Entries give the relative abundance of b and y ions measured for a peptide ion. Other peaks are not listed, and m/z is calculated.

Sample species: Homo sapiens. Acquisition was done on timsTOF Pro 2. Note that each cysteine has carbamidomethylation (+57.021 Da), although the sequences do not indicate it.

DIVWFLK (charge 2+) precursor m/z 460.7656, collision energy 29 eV
260.197	38	y2
407.265	39	y3
514.266	8	b4
593.345	91	y4
692.413	100	y5
805.497	26	y6

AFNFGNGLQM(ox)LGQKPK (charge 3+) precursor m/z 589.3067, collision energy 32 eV
244.166	66	y2
333.156	42	b3
372.261	56	y3
473.263	96	y8 2+
557.341	63	y5
558.316	65	y10 2+
615.337	77	y11 2+
643.848	100	y12 2+
651.289	9	b6
670.425	69	y6
708.310	52	b7
717.382	81	y13 2+
774.404	54	y14 2+
817.460	9	y7
847.938	52	y15 2+
945.519	86	y8
1058.603	53	y9
1096.488	47	b10
1115.624	80	y10
1286.688	48	y12

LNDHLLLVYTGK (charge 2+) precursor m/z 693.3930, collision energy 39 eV
305.182	67	y3
343.161	61	b3
468.245	83	y4
480.220	79	b4
567.314	32	y5
593.304	49	b5
680.398	57	y6
706.388	46	b6
793.482	59	y7
819.472	100	b7
906.566	45	y8
918.541	50	b8
1081.604	44	b9
1158.652	36	y10
1239.673	48	b11
1272.695	45	y11